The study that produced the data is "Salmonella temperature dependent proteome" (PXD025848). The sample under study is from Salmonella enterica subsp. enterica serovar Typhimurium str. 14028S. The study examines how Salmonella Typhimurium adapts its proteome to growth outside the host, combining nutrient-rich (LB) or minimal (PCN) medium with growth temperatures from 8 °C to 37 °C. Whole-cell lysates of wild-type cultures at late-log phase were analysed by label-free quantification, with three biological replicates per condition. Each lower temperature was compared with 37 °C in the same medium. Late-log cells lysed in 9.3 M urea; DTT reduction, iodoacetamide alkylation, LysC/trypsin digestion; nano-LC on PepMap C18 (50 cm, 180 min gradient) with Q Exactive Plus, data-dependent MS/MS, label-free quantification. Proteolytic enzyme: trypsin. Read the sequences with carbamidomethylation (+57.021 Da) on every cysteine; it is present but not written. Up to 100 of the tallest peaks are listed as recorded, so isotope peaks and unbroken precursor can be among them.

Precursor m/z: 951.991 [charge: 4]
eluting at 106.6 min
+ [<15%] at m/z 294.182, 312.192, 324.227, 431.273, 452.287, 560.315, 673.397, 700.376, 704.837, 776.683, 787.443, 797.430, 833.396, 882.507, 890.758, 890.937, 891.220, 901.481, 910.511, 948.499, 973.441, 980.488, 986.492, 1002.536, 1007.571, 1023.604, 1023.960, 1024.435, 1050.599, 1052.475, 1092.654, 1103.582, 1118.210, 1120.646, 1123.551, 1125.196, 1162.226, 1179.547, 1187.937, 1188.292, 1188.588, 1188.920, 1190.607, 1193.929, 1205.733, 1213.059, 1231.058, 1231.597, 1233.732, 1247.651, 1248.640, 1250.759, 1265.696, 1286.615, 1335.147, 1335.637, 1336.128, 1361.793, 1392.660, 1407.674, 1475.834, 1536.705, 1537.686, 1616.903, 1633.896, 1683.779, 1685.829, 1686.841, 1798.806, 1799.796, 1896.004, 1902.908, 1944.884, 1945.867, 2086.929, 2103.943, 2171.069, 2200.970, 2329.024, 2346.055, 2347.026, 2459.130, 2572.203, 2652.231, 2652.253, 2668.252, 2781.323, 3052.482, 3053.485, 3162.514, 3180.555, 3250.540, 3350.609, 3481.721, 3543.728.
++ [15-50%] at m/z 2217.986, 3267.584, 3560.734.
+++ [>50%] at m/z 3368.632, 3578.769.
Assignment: LIPITSQNRIPLLQNGTFDFECGSTTNNLERQK [low] or LLPITSQNRIPLLQNGTFDFECGSTTNNLERQK [low]
The I/L forms fit the peaks equally well.
Precursor neutral mass: 3803.935 Da
Marked peaks, taking the likeliest candidate:
| m/z | ion |
|---|---|
| 3578.769 | y31 |
| 3368.632 | y29 |
| 2217.986 | y19 |
| 3267.584 | y28 |
| 3560.734 | y31-H2O |
| 2103.943 | y18 |
| 3350.609 | y29-H2O |
| 1683.779 | y14 |
| 2329.024 | y20-NH3 |
| 1945.867 | y16 |
| 1233.732 | b11 |
| 3481.721 | y30 |
| 2346.055 | y20 |
| 3180.555 | y27 |
| 1798.806 | y15 |
| 2459.130 | y21 |
| 1407.674 | y12 |
| 1335.637 | y23++ M+1 |
| 3052.482 | y26 |
| 1336.128 | y23++ M+2 |
| 1536.705 | y13 |
| 3250.540 | y28-NH3 |
| 2200.970 | y19-NH3 |
| 2652.231 | y23-NH3 |
| 1335.147 | y23++ |
| 312.192 | int(PIT) |
| 1123.551 | y29+++ |
| 1023.960 | y17++ |
| 2572.203 | y22 |
| 1103.582 | y9 |
| 3053.485 | y26 M+1 |
| 1002.536 | y8 |
| 1023.604 | b9 |
| 1190.607 | y10 |
| 1052.475 | y18++ |
| 2086.929 | y18-NH3 |
| 973.441 | y16++ |
| 431.273 | y3 |
| 560.315 | y4 |
| 1205.733 | a11 |
| 901.481 | y7 |
| 452.287 | int(PLLQ) |
| 673.397 | y5 |
| 324.227 | b3 |
| 787.443 | y6 |
| 1799.796 | y15 M+1 |
| 294.182 | int(PIT-H2O) |
| 1286.615 | y22++ |